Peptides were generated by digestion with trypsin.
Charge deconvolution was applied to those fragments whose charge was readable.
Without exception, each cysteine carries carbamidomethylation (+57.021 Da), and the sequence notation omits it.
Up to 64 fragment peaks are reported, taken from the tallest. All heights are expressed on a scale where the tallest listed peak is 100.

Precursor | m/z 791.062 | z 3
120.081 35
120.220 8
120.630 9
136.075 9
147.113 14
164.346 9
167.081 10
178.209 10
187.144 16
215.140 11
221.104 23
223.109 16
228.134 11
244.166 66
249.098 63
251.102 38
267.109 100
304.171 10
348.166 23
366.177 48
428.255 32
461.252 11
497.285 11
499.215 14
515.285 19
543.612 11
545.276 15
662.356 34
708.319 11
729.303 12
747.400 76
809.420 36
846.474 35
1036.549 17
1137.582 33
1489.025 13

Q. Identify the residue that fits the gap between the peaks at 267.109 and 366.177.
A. The residue matching the gap of 99.068 is valine (V), residue mass 99.068.

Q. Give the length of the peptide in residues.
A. The peptide is 20 residues long.

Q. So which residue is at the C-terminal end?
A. K = lysine.

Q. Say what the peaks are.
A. 147.113: y1 | 244.166: y2 | 428.255: y4 | 515.285: y5 | 662.356: y6 | 809.420: y7 | 1036.549: y9 | 1137.582: y10 | 267.109: b2 | 366.177: b3 | 249.098: b2-18 | 348.166: b3-18 | 461.252: b4-18 | 187.144: internal LT-28 | 215.140: internal LT | 228.134: internal NL | 497.285: internal HVLF | 120.081: imm(F)

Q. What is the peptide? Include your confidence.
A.
#1 EHVLFDHENLTNLFFSPSPK	99%

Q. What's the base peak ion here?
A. m/z 267.109 is b2: the first 2 residues (EH), charge 1+.

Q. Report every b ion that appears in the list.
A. b2 and b3.

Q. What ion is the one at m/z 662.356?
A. The m/z 662.356 peak is y6, meaning the last 6 residues (FSPSPK), charge 1+.

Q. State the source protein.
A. Negative elongation factor B (LOC113504393, A0A7E5WP48, Trichoplusia ni), residues 179 to 198.